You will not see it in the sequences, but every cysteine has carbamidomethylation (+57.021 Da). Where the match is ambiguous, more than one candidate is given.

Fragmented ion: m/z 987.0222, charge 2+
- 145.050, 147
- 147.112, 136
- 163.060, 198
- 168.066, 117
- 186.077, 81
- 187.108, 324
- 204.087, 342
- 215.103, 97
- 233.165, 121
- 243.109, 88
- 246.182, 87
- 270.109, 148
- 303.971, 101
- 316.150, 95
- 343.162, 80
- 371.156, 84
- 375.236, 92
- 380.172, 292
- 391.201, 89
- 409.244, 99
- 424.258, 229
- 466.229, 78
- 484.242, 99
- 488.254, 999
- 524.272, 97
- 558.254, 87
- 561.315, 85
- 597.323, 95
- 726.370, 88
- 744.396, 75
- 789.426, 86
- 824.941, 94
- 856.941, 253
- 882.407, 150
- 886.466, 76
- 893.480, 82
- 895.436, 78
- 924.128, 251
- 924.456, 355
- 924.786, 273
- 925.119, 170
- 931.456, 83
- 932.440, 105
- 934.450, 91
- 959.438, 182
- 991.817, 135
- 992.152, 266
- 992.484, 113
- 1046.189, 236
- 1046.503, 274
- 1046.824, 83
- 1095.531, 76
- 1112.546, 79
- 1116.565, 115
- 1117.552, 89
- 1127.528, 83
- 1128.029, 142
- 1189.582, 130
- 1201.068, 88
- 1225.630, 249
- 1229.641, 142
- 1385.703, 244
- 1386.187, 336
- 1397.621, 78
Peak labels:
y4 488.254
y16 2+ 856.941
y4-CH4SO 424.258
internal-PGD 270.109
y11 1229.641
y1 147.112
a2 233.165
y10 1116.565
internal-PGDTI 484.242
internal-PGDTIL 597.323
y16-CH4SO 2+ 824.941
y3 391.201
internal-PGDT 371.156
y8 886.466
b7 744.396
Leading candidate: IFPGDTILETGEVIPPM(ox)K [fairly high, 90%]
Molecular formula: C90H145N19O28S
Calculated mass: 1972.0227 Da
Mass error: +3.6 ppm
Share of listed intensity explained: 27%
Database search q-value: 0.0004
Source protein: NADH dehydrogenase [ubiquinone] 1 beta subcomplex subunit 6 (NDUFB6, Q02367)
Probably co-isolated: DVQNTFYDIVAEQGAM(ox)EHAQAVDYVK [z=3] - b2 215.103, y2 246.182, b3 343.162, y3 409.244, y4 524.272, b5 558.254

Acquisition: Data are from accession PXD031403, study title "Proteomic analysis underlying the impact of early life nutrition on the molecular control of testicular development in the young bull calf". Species of origin: Bos taurus. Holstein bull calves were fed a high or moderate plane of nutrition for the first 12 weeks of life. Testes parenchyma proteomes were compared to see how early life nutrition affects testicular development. Recorded for this sample: material: testes parenchyma. Protease: trypsin. Fragmentation: HCD; instrument: Q Exactive.